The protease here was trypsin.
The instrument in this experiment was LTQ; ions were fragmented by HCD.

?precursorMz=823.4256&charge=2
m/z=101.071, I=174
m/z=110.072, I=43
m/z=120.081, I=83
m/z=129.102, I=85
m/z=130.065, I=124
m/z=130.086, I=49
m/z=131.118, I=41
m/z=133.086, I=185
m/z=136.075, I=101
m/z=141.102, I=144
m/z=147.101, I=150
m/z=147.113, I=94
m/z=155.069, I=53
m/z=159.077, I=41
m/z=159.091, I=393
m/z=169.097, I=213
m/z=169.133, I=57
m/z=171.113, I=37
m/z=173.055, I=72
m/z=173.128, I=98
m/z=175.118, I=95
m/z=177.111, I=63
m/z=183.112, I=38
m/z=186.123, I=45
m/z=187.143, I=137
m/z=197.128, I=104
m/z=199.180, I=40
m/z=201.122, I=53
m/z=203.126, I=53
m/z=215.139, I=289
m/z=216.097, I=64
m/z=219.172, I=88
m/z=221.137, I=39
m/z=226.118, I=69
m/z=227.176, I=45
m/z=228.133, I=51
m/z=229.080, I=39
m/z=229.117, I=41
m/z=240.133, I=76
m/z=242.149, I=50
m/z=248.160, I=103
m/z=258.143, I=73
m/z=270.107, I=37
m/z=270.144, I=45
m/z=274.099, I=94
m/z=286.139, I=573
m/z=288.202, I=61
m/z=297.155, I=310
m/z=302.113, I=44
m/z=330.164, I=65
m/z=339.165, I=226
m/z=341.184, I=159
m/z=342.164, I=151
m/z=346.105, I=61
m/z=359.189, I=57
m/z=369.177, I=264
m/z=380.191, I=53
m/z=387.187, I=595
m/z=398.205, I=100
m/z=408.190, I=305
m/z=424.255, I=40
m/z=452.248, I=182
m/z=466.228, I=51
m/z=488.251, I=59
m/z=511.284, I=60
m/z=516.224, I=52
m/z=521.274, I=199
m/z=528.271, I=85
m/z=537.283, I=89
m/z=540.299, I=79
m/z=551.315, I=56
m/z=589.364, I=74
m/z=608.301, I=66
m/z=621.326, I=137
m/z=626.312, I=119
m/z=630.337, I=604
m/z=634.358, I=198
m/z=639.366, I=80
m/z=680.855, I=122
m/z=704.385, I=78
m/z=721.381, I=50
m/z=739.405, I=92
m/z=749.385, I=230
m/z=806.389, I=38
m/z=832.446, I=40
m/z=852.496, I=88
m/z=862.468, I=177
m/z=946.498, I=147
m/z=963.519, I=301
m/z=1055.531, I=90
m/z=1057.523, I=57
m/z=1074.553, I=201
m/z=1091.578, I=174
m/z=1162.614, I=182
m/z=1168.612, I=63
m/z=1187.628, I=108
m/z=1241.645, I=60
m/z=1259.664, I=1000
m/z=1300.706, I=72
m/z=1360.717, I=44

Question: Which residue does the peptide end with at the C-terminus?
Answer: K (lysine).

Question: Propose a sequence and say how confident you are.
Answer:
- GDLTPAQTLDLLC[Carbamidomethyl]TK	99%

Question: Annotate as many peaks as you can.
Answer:
y1	147.11
y2	248.16
y3	408.19
y4	521.27
y5	634.36
y6	749.39
y7	862.47
y8	963.52
y9	1091.58
y10	1162.61
y11	1259.66
y11 2+	630.34
y12	1360.72
y12 2+	680.86
b2	173.06
b3	286.14
b4	387.19
y1-H2O	129.10
y1-NH3	130.09
y8-NH3	946.50
y9-NH3	1074.55
y9-H2O 2+	537.28
y11-H2O	1241.65
y11-H2O 2+	621.33
b4-H2O	369.18
b5-H2O	466.23
a3	258.14
a4	359.19
internal-PA-CO	141.10
internal-PA	169.10
internal-LT-CO	187.14
internal-LL-CO	199.18
internal-DL-CO	201.12
internal-LT	215.14
internal-LL	227.18
internal-DL	229.12
internal-TPA	270.14
internal-PAQ	297.16
internal-DLT	330.16
internal-TPAQ	398.21
internal-LLC[Carbamidomethyl]T	488.25
internal-PAQTL	511.28
internal-PAQTLD	626.31
imm(Q)	101.07
Likely interfering peptide: VPETIVSTNNIILQNQDSTILR/3 at m/z 823.45, with y1 175.12, b2 197.13, y2 288.20, b5 540.30, y5 589.36, b6 639.37, y7 832.45, b10 1055.53, b11 1168.61, y10 1187.63